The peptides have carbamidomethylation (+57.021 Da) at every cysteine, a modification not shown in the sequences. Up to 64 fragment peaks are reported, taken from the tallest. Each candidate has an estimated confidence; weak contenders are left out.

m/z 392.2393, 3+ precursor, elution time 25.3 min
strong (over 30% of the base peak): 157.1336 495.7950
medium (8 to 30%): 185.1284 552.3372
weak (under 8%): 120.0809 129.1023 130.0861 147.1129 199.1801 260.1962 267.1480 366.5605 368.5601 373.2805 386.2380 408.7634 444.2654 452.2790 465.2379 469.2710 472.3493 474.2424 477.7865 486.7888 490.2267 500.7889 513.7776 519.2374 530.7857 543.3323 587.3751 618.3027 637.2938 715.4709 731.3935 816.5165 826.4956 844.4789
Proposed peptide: ALSSTKDVIIK
Certainty: 99%
Elemental formula: C52H95N13O17
Monoisotopic mass: 1173.6969 Da
Mass error: -0.7 ppm
Cleavages seen: 10 of 10
Measured neutral mass: 1173.696 Da
Interpreted peaks: y1-H2O = 129.1023, y1-NH3 = 130.0861, y1 = 147.1129, a2 = 157.1336, b2 = 185.1284, y2 = 260.1962, y10+++ = 368.5601, y3 = 373.2805, precursor-H2O+++ = 386.2380, y7++ = 408.7634, y8++ = 452.2790, y4 = 472.3493, y9-H2O++ = 486.7888, y9++ = 495.7950, y10-H2O++ = 543.3323, y10++ = 552.3372, y5 = 587.3751, y6 = 715.4709, y7 = 816.5165

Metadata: Sample conditions: run type: standard. Spectra were acquired by HCD fragmentation. Source: synthetic peptides.